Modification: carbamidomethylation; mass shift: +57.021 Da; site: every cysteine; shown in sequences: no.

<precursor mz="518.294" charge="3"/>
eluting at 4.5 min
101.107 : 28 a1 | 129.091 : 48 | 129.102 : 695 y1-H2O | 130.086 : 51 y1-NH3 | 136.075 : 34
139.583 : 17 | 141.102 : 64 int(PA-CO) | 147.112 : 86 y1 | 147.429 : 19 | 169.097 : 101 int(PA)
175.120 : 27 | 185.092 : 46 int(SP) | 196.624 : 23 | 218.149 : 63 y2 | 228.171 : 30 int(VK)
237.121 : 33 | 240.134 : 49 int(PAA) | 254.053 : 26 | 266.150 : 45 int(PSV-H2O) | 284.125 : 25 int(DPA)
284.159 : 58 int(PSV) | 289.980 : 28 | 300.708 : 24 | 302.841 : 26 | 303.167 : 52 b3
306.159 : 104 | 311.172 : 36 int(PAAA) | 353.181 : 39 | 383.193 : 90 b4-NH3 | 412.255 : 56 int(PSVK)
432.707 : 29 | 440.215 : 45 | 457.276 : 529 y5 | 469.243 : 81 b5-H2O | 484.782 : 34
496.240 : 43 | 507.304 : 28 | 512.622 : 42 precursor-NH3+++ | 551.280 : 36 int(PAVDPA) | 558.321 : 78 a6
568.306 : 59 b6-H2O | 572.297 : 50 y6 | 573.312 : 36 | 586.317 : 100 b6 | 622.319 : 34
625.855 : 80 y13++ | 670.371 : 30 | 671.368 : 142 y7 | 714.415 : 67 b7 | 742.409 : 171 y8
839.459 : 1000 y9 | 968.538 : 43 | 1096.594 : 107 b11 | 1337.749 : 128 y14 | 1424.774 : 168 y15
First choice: KSSPSVKPAVDPAAAK
Estimated confidence: 99%
Formula: C68H117N19O22
Calculated monoisotopic mass: 1551.8621 Da
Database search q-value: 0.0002
Measured neutral mass: 1551.860 Da
Residues the ladder does not order: P4-V6, P12-A14

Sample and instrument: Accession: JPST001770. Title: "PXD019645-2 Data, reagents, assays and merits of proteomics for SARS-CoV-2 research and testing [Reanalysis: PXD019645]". The proteins underwent trypsin digestion. MS/MS acquired on Orbitrap Fusion Lumos.